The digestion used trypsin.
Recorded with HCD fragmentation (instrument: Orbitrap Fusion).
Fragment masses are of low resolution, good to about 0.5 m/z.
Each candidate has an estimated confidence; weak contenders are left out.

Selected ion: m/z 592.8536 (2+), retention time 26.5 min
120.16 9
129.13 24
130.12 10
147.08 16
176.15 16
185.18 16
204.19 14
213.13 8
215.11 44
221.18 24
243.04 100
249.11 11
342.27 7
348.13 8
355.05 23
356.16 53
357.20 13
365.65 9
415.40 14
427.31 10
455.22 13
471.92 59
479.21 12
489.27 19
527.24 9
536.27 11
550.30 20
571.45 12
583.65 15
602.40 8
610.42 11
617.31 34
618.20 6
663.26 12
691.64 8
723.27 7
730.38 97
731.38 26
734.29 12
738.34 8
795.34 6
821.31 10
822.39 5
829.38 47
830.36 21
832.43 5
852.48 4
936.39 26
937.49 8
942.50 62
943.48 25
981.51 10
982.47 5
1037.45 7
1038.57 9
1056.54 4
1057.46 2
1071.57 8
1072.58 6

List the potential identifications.
LELVIQREGK
ID confidence: near certain, 99%

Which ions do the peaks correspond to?
m/z 147.08: y1
m/z 204.19: y2
m/z 489.27: y4
m/z 617.31: y5
m/z 730.38: y6
m/z 365.65: y6^2+
m/z 829.38: y7
m/z 415.40: y7^2+
m/z 942.50: y8
m/z 471.92: y8^2+
m/z 1071.57: y9
m/z 536.27: y9^2+
m/z 243.04: b2
m/z 356.16: b3
m/z 455.22: b4
m/z 852.48: b7
m/z 981.51: b8
m/z 1038.57: b9
m/z 129.13: y1-18
m/z 550.30: b5-18
m/z 215.11: a2
m/z 583.65: precursor-18^2+
m/z 357.20: b3 isotope
m/z 618.20: y5 isotope
m/z 731.38: y6 isotope
m/z 830.36: y7 isotope
m/z 943.48: y8 isotope
m/z 982.47: b8 isotope
m/z 1072.58: y9 isotope